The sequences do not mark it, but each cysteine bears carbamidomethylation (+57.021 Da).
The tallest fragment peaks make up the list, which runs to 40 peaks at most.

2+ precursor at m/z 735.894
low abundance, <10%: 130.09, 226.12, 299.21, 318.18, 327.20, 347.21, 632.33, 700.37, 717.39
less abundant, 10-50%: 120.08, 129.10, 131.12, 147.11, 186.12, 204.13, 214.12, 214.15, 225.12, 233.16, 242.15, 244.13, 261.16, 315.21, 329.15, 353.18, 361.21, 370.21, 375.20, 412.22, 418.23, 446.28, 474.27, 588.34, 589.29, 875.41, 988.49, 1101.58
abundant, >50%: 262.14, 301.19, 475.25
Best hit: LQQLIDQTTEPGK [confident]
Theoretical neutral mass: 1469.7726 Da | Explained intensity: 39% | Cleavages seen: 8 of 12 | Neutral mass: 1469.773 Da | Stretches of unproven order: L1-Q2, D6-Q7, T8-E10
Matched peaks:
y1-H2O 129.10
y1-NH3 130.09
y1 147.11
y2-H2O 186.12
y2 204.13
a2 214.15
b2-NH3 225.12
b2 242.15
y3 301.19
b3-NH3 353.18
b3 370.21
y4-H2O 412.22
y6 632.33
y8 875.41
y9 988.49
y10 1101.58

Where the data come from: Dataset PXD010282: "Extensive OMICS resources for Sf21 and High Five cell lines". The study covers Spodoptera frugiperda and Trichoplusia ni. Proteins were digested with trypsin. Fragment m/z values are singly charged equivalents where a charge could be assigned, and as recorded otherwise.